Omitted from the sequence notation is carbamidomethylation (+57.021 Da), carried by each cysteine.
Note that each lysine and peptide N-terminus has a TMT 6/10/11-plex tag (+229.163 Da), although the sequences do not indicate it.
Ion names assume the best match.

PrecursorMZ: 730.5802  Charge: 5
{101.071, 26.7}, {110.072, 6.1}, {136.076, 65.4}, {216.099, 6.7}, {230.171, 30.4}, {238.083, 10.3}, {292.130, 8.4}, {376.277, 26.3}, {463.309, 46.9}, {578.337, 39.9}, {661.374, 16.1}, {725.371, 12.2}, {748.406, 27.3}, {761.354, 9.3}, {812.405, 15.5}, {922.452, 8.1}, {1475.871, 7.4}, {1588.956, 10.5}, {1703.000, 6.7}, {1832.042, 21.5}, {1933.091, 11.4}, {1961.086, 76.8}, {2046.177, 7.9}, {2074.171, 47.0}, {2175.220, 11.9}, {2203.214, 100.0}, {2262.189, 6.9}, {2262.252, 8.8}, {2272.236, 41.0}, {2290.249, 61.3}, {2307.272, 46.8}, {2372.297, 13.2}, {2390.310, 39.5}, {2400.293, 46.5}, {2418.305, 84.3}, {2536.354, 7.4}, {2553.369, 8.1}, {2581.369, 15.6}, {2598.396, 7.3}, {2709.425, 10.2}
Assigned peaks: {"y1": 376.277, "y2": 463.309, "y3": 578.337, "y4": 725.371, "y5": 812.405, "b5": 761.354, "b7": 1475.871, "b8": 1588.956, "b9": 1703.000, "b10": 1832.042, "b11": 1961.086, "b12": 2074.171, "b13": 2203.214, "b14": 2290.249, "b15": 2418.305, "b16": 2581.369, "b17": 2709.425, "y4-CH4SO": 661.374, "y5-CH4SO": 748.406, "y6-H2O": 922.452, "b14-H2O": 2272.236, "b15-H2O": 2400.293, "a11": 1933.091, "a12": 2046.177, "a13": 2175.220, "a14": 2262.252, "a15": 2390.310, "a16": 2553.369, "internal-SQ": 216.099, "internal-QY": 292.130, "Q immonium": 101.071, "Y immonium": 136.076, "cleaved tag": 230.171}
Best hit: TGEEDKKINEELESQYQQSM(ox)DSK - very strong
Molecular formula: C143[13C]16H258N34[15N]4O56S
Calculated monoisotopic mass: 3647.8648 Da
Share of listed intensity explained: 91%
Cleavages seen: 17 of 22
Protein match: Small acidic protein (SMAP, O00193)
Species: Homo sapiens
Observed mass: 3647.865 Da
Order not fixed by the main ion series: T1-D5

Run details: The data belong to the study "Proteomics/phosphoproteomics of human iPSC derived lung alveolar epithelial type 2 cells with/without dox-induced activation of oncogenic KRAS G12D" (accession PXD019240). The sample is from Homo sapiens. Sample details: strain: iPSC line with NKX2-1 GFP and SFTPC tdTomato reporters; material: iPSC-derived alveolar epithelial type 2 cells; genotype: doxycycline-inducible KRAS G12D in AAVS1; extract: whole proteome; tmt mix: doxycycline vs vehicle. Protease used: trypsin. Mass spectrometer used: Q Exactive HF-X. The peak lists were processed by MaxQuant, which moves fragments of known charge to their 1+ m/z.